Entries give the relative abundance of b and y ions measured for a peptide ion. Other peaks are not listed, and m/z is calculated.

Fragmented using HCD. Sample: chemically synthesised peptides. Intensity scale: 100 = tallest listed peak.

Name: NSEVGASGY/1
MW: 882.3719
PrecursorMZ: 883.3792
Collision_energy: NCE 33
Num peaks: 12
182.08 14 y1
202.08 84 b2
239.10 13 y2
326.13 29 y3
331.12 100 b3
397.17 4 y4
430.19 17 b4
454.19 12 y5
487.21 10 b5
553.26 19 y6
558.25 8 b6
645.28 4 b7

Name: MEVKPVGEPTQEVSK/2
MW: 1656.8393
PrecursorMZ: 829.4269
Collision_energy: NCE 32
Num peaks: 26
147.11 5 y1
234.14 14 y2
261.09 67 b2
333.21 6 y3
360.16 23 b3
462.26 3 y4
484.25 1 b9++
488.25 2 b4
585.31 3 b5
585.80 9 y11++
590.31 3 y5
598.80 1 b11++
649.85 22 y12++
663.32 3 b12++
684.37 3 b6
699.39 5 y13++
788.41 27 y7
870.44 6 b8
917.46 3 y8
974.48 19 y9
1068.54 2 b10
1073.55 6 y10
1170.60 100 y11
1298.70 6 y12
1325.64 3 b12
1424.71 2 b13

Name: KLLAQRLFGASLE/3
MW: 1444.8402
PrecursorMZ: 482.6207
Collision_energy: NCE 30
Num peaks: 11
148.06 89 y1
242.19 3 b2
261.14 12 y2
355.27 2 b3
412.28 1 b7++
485.81 5 b8++
514.32 6 b9++
549.84 24 b10++
593.36 100 b11++
649.90 24 b12++
1185.71 3 b11

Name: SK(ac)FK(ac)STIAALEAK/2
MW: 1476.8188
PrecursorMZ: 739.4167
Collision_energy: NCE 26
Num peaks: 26
147.11 3 y1
218.15 13 y2
258.14 94 b2
347.19 14 y3
405.21 41 b3
460.28 12 y4
474.26 2 b8++
509.78 2 b9++
531.31 16 y5
537.31 2 y10++
575.32 23 b4
602.35 25 y6
610.85 33 y11++
662.35 5 b5
695.90 13 y12++
715.43 13 y7
763.40 2 b6
816.48 25 y8
876.48 2 b7
903.51 80 y9
947.52 3 b8
1018.56 4 b9
1073.62 53 y10
1131.64 2 b10
1220.69 100 y11
1260.68 1 b11

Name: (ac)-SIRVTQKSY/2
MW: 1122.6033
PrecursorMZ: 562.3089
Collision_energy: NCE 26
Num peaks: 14
182.08 14 y1
269.11 49 y2
397.21 20 y3
399.24 11 b3
428.26 8 b7++
471.77 100 b8++
498.30 17 b4
525.27 4 y4
599.35 28 b5
626.31 3 y5
725.38 3 y6
727.41 85 b6
855.50 62 b7
881.48 2 y7

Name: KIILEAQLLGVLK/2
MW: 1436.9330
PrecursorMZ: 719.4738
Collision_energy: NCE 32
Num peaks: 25
147.11 16 y1
242.19 26 b2
260.20 28 y2
355.27 30 b3
359.27 5 y3
416.29 32 y4
455.29 3 b8++
468.35 14 b4
511.83 1 b9++
529.37 22 y5
540.34 5 b10++
597.40 11 b5
642.45 14 y6
770.51 14 y7
796.49 11 b7
841.55 49 y8
909.58 13 b8
970.59 67 y9
1022.66 9 b9
1079.68 17 b10
1083.68 83 y10
1178.75 17 b11
1196.76 100 y11
1291.83 4 b12
1309.85 22 y12

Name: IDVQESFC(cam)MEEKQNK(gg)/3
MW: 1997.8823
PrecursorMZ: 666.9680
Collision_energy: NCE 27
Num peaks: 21
229.12 100 b2
261.16 51 y1
328.19 15 b3
375.20 28 y2
456.25 15 b4
585.29 11 b5
590.76 13 y8++
631.35 31 y4
664.29 11 y9++
707.81 40 y10++
748.82 10 b12++
760.39 43 y5
772.33 50 y11++
812.85 53 b13++
836.36 59 y12++
885.89 53 y13++
889.44 48 y6
943.41 77 y14++
1020.48 35 y7
1180.51 28 y8
1414.61 16 y10

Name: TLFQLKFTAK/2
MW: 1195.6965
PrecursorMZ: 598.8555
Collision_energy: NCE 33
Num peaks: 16
147.11 70 y1
215.14 73 b2
218.15 12 y2
319.20 13 y3
362.21 14 b3
418.26 7 y7++
466.27 28 y4
491.79 72 y8++
548.33 14 y9++
594.36 38 y5
603.35 6 b5
707.45 58 y6
835.50 49 y7
878.51 6 b7
982.57 100 y8
1050.60 14 b9

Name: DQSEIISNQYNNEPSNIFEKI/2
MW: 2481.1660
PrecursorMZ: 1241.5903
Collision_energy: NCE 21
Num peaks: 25
244.09 5 b2
260.20 24 y2
389.24 19 y3
460.17 24 b4
536.31 65 y4
573.25 57 b5
649.39 14 y5
686.34 54 b6
763.43 5 y6
773.37 14 b7
887.41 8 b8
947.52 100 y8
955.47 8 y16++
1012.01 14 y17++
1015.47 16 b9
1076.56 22 y9
1120.05 14 y19++
1176.04 5 b20++
1178.53 14 b10
1190.61 11 y10
1292.58 5 b11
1304.65 16 y11
1406.62 5 b12
1467.71 8 y12
1535.66 11 b13

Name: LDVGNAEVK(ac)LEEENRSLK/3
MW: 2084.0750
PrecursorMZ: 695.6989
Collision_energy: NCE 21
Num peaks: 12
229.12 25 b2
328.19 7 b3
385.21 3 b4
499.25 2 b5
644.35 2 y10++
693.88 8 y11++
758.40 19 y12++
793.92 19 y13++
850.94 21 y14++
879.46 100 y15++
928.99 87 y16++
986.50 38 y17++

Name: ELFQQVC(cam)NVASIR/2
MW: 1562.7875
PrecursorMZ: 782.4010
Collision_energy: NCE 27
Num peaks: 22
175.12 15 y1
243.13 27 b2
288.20 8 y2
375.24 28 y3
390.20 8 b3
410.21 2 y7++
446.27 33 y4
518.26 6 b4
523.77 3 y9++
545.34 9 y5
587.80 9 y10++
646.32 8 b5
659.38 21 y6
661.34 13 y11++
745.39 5 b6
819.41 100 y7
918.48 75 y8
1046.54 72 y9
1118.53 5 b9
1174.60 31 y10
1189.57 2 b10
1321.67 10 y11